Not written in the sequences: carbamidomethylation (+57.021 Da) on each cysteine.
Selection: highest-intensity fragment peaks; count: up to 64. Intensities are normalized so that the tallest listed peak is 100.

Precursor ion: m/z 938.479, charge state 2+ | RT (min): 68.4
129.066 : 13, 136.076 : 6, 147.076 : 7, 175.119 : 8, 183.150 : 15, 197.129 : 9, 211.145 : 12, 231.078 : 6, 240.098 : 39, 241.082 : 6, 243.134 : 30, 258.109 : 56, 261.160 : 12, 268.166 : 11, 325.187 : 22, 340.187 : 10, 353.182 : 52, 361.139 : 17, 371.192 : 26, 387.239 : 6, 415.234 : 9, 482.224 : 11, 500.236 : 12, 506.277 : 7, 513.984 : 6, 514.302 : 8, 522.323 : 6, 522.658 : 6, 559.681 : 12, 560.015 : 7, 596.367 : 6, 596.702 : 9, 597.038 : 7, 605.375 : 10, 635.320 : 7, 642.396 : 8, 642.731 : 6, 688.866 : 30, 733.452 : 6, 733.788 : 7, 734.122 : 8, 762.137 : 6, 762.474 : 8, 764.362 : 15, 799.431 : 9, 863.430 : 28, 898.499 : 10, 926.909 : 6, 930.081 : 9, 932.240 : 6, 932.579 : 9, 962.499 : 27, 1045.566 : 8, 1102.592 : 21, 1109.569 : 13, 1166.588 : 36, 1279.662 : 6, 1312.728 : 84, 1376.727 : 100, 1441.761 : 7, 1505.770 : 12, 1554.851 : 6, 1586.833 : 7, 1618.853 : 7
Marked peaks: 175.119: y(1), 183.150: int PL-CO, 211.145: int PL, 240.098: b(2)-H2O, 241.082: b(2)-NH3, 243.134: int LE, 258.109: b(2), 268.166: int PLG, 340.187: int LEP, 353.182: b(3)-H2O, 371.192: b(3), 415.234: int PLGF, 482.224: b(4)-H2O, 500.236: b(4), 506.277: y(4), 514.302: int PLGFV, 635.320: y(5), 688.866: y(12)²⁺, 764.362: y(6), 799.431: y(7)-CH4SO, 863.430: y(7), 898.499: y(8)-CH4SO, 962.499: y(8), 1045.566: y(9)-CH4SO, 1102.592: y(10)-CH4SO, 1109.569: y(9), 1166.588: y(10), 1279.662: y(11), 1312.728: y(12)-CH4SO, 1376.727: y(12), 1441.761: y(13)-CH4SO, 1505.770: y(13), 1554.851: y(14)-CH4SO, 1618.853: y(14)
Rank 1: EQLEPLGFVVEEALM[Oxidation]R (99%)
Chemical formula: C83H134N20O27S; Matched intensity: 74%; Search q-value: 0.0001; Residues the ladder does not order: E1-Q2, A13-M15

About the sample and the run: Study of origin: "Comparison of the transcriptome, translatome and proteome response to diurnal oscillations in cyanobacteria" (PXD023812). Sample organism: Synechocystis sp. PCC 6803 substr. GT-I. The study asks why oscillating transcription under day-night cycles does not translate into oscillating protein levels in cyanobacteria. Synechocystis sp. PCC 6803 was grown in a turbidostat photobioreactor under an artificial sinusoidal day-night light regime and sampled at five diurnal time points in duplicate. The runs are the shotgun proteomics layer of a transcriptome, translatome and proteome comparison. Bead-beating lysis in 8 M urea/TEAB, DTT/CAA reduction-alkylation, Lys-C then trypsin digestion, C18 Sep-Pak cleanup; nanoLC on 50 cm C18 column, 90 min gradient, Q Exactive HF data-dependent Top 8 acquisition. Digestion: trypsin. Measured on Q Exactive HF (HCD).